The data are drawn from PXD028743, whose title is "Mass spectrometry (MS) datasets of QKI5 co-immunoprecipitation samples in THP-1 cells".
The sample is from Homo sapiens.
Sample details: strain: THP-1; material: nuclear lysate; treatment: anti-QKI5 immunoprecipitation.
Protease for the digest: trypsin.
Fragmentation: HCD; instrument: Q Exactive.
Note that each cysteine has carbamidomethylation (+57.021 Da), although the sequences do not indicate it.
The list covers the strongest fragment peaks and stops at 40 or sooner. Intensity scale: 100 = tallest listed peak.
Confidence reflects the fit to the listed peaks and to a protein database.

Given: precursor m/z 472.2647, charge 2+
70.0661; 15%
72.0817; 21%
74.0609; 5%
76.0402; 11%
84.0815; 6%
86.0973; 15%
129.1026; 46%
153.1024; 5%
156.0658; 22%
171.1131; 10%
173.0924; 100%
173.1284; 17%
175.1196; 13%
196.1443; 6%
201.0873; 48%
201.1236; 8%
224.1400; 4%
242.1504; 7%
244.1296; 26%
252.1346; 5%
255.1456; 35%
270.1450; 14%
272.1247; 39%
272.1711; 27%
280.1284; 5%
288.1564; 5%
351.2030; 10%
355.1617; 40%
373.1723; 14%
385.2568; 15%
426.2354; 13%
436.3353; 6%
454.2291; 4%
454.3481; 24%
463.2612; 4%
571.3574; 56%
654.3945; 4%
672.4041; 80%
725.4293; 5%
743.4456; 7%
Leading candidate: AEATVIPSR
Match confidence: 98%
Modified residues: none
Precursor error: +1.5 ppm
From protein: Membrane-spanning 4-domains subfamily A member 10 (MS4A10, Q96PG2)
Position in protein: 3-11
Observed mass: 942.515 Da
Order taken from the database: A1-E2, V5-S8
Marked peaks: 70.07 (immonium P), 72.08 (immonium V), 74.06 (immonium T), 86.10 (immonium L/I), 173.09 (a(2)), 173.13 (int(TV-CO)), 175.12 (y(1)), 201.09 (b(2)), 201.12 (int(TV)), 244.13 (a(3)), 272.12 (b(3)), 355.16 (b(4)-H2O), 373.17 (b(4)), 454.23 (b(5)-H2O), 463.26 (prec-H2O^2), 571.36 (y(5)), 654.39 (y(6)-H2O), 672.40 (y(6)), 725.43 (y(7)-H2O), 743.45 (y(7))